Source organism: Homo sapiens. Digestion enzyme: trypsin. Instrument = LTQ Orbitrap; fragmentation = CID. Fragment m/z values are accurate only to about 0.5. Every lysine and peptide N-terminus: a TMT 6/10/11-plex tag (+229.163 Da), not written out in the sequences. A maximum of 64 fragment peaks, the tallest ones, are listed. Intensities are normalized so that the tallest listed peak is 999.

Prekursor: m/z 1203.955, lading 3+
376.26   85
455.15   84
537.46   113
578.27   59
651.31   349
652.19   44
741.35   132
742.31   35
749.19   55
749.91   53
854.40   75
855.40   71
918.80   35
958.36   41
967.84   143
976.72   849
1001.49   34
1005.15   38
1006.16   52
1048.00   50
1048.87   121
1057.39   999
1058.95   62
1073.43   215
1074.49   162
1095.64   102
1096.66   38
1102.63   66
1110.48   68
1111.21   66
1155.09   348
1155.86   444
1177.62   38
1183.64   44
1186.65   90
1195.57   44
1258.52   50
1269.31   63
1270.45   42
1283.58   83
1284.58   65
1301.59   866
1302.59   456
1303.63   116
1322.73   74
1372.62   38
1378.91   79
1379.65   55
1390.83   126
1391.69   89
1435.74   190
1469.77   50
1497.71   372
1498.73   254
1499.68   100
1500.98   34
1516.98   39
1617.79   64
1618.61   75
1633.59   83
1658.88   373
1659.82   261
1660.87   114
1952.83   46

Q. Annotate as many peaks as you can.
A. y1 +K = 376.26 | y3 +SD = 578.27 | y4 +Y = 741.35 | y5 +I = 854.40 | y7 +QI = 1095.64 | y10 +PVV = 1390.83 | y13 +GPN = 1658.88 | y17^2+ = 1057.39 | y19^2+ +PV = 1155.09 | y21^2+ +ID = 1269.31 | y27^2+ = 1633.59 | b6 = 958.36 | b7 +D = 1073.43 | b7^2+ = 537.46 | b8 +I = 1186.65 | b9 +D = 1301.59 | b9^2+ = 651.31 | b11 +PV = 1497.71 | b14^2+ +PQN = 918.80 | b15^2+ +D = 976.72 | b16^2+ +G = 1005.15 | b18^2+ +PN = 1110.48 | b23^2+ = 1378.91 | b25^2+ +IY = 1516.98 | b27^2+ +SD = 1617.79 | y8-17 = 1177.62 | y10-18 = 1372.62 | y17-18^2+ = 1048.00 | b9-18 = 1283.58 | a11 = 1469.77 | y4 13C = 742.31 | b7 13C = 1074.49 | y7 13C = 1096.66 | b9 13C = 1302.59 | y10 13C = 1391.69 | b11 13C = 1498.73 | y13 13C = 1659.82

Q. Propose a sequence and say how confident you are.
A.
1. DRAEWADIDPVPQNDGPNPVVQIIYSDK, secure

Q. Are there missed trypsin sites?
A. 1 missed, following R2.

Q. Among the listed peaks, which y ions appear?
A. y1, y3, y4, y5, y7, y10, y13, y17, y19, y21 and y27.

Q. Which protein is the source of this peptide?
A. Protein farnesyltransferase/geranylgeranyltransferase type-1 subunit alpha (FNTA, P49354), residues 68 to 95.